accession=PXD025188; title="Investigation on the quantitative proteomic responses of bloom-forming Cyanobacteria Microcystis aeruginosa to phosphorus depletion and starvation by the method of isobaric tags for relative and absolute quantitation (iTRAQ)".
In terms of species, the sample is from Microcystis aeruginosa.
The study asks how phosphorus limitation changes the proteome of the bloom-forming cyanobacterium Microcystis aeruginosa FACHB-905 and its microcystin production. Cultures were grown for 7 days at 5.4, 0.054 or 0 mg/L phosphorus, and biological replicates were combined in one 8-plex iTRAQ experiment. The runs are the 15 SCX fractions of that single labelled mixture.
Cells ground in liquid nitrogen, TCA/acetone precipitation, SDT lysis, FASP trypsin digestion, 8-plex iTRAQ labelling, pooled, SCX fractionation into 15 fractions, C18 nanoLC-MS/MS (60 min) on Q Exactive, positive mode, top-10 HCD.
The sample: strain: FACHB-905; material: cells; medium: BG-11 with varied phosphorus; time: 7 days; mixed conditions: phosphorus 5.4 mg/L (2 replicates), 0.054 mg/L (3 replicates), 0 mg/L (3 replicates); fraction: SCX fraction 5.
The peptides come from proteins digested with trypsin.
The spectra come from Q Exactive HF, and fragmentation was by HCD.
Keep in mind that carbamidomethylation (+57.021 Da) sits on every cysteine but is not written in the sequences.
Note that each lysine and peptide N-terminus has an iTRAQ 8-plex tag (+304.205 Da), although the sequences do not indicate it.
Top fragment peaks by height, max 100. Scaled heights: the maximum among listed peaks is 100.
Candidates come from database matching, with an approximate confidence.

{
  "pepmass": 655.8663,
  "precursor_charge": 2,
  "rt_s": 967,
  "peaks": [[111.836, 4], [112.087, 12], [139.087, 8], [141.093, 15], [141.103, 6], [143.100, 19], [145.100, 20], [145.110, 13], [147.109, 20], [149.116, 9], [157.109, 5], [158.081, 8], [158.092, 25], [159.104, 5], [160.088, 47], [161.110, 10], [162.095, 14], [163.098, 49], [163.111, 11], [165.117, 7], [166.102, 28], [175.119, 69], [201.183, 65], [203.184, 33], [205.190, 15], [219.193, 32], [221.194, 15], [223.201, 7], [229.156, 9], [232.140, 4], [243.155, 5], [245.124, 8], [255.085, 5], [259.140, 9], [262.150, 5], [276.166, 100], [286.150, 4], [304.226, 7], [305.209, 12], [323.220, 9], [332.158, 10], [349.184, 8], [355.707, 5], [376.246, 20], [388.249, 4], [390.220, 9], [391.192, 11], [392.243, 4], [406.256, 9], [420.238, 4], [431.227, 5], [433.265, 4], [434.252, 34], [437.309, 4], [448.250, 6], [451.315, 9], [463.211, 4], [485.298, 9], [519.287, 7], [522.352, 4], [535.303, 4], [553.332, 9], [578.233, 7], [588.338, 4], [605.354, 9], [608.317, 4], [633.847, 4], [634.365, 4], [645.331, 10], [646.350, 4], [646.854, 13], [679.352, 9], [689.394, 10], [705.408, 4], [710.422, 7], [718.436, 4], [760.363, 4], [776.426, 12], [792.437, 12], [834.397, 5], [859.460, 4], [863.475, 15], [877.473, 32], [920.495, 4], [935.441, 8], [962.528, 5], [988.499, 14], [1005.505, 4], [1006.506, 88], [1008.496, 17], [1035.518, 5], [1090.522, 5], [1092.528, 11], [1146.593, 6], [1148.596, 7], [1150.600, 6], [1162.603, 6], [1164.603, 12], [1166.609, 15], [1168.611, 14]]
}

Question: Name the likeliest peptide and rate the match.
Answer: {"ETSGLAVSSR": "probable, 90%"}

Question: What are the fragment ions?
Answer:
* 112.087 = immonium R-NH3
* 157.109 = y1-H2O
* 158.092 = y1-NH3
* 175.119 = y1
* 245.124 = y2-NH3
* 262.150 = y2
* 332.158 = y3-NH3
* 349.184 = y3
* 406.256 = a1
* 431.227 = y4-NH3
* 434.252 = b1
* 448.250 = y4
* 519.287 = y5
* 535.303 = b2
* 646.854 = precursor-H2O(2+)
* 679.352 = b4
* 689.394 = y7
* 776.426 = y8
* 792.437 = b5
* 859.460 = y9-H2O
* 863.475 = b6
* 877.473 = y9
Probable co-eluting peptide: ATGAISDDTR [z=2] - y2 276.166, y3 391.192, b4 605.354, b5 718.436, y8 834.397, b7 920.495, y9 935.441, b8 1035.518